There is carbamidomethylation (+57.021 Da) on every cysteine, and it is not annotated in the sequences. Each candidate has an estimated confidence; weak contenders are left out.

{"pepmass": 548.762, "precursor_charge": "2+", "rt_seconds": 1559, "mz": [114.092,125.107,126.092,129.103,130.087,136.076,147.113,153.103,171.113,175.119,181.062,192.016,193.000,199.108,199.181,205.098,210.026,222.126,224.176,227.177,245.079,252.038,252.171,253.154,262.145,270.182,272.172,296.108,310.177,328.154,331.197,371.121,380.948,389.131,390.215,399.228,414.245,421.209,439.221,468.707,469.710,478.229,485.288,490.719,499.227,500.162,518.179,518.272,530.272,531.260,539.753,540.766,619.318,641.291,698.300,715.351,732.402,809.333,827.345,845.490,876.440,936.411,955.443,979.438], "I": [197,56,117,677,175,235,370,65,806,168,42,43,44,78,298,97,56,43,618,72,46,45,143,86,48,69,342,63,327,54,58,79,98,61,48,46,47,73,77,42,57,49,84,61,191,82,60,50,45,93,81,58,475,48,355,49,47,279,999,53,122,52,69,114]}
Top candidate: (+42.01)-VKEGSDEYK [very likely]
Formula: C47H73N11O19
Theoretical neutral mass: 1095.5084 Da
Intensity explained: 46%
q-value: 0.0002
Organism: Bombyx mori
Order taken from the database: G4-D6
Fragment ions: {"827.345": "y7+", "129.103": "y1-H2O+", "147.113": "y1+", "698.300": "y6+", "310.177": "y2+", "809.333": "y7-H2O+", "136.076": "immonium Y", "114.092": "a1+", "130.087": "y1-NH3+", "252.171": "b2-H2O+", "253.154": "b2-NH3+", "539.753": "p-H2O++", "439.221": "y3+", "421.209": "y3-H2O+", "270.182": "b2+", "955.443": "y8+", "389.131": "internal EGSD", "469.710": "y8-NH3++", "478.229": "y8++", "399.228": "b3+"}

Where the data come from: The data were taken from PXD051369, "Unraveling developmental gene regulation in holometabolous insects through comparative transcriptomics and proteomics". Biological source: Bombyx mori. Sample conditions: material: whole animal; time: pupa, day 3 post-pupation; stage: pupa. Digestion protease: trypsin. How were the spectra acquired? On Orbitrap Exploris 480, using HCD.